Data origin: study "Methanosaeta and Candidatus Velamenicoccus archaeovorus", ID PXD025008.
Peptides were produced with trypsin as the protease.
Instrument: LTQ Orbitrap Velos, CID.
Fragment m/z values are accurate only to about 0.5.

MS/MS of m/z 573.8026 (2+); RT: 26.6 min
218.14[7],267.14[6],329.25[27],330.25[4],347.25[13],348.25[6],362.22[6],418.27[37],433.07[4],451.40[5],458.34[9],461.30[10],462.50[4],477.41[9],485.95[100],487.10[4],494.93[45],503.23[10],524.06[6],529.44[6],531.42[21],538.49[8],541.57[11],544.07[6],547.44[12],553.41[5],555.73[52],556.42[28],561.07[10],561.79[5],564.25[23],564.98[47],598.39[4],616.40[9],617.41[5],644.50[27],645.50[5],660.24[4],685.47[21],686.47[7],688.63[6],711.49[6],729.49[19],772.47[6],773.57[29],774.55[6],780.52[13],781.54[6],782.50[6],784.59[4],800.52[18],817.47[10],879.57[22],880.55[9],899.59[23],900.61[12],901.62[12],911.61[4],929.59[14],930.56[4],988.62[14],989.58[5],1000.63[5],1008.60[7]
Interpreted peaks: 347.25 (y3 +EAK) | 418.27 (y4 +A) | 531.42 (y5 +I) | 644.50 (y6 +L) | 773.57 (y7 +E) | 901.62 (y8 +Q) | 451.40 (y8 2+) | 988.62 (y9 +S) | 494.93 (y9 2+) | 538.49 (y10 2+ +S) | 503.23 (b5) | 616.40 (b6 +L) | 729.49 (b7 +I) | 800.52 (b8 +A) | 929.59 (b9 +E) | 1000.63 (b10 +A) | 329.25 (y3-H2O) | 485.95 (y9-H2O 2+) | 598.39 (b6-H2O) | 711.49 (b7-H2O) | 782.50 (b8-H2O) | 911.61 (b9-H2O) | 772.47 (a8) | 564.98 (precursor-H2O 2+) | 645.50 (y6 iso1) | 774.55 (y7 iso1) | 930.56 (b9 iso1) | 989.58 (y9 iso1)
Best hit: ASSQELIAEAK
Est. probability: 99%
Alternative assignments: -
Explained intensity: 57%; Backbone bonds with an ion: 10 of 10